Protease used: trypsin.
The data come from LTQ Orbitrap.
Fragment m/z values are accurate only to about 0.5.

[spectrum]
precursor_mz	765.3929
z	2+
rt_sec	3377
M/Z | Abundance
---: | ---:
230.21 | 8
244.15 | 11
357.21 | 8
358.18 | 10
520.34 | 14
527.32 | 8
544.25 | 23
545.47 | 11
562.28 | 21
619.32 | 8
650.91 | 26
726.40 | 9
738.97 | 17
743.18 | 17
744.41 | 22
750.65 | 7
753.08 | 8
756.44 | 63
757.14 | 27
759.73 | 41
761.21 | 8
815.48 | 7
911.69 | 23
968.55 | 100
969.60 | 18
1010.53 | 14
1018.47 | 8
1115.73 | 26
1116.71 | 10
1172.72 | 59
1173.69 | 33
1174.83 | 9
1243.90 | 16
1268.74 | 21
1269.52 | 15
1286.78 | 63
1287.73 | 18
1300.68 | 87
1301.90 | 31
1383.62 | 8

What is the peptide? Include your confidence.
TQGAGFGPFFYLPK - 0.99

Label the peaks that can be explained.
y8 968.55
y12 1300.68
p-H2O(2+) 756.44
b12 1286.78
y10 1172.72
y12(2+) 650.91
y9 1115.73
y7 911.69
b6-H2O 544.25
b12-H2O 1268.74
b6 562.28
y8 iso1 969.60
b12 iso1 1287.73
y11 1243.90
b10 1010.53
y4 520.34
y2 244.15
b4 358.18
y9 iso1 1116.71
b7 619.32
y3 357.21
b13 1383.62
b2 230.21

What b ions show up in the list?
b2, b4, b6, b7, b10, b12 and b13.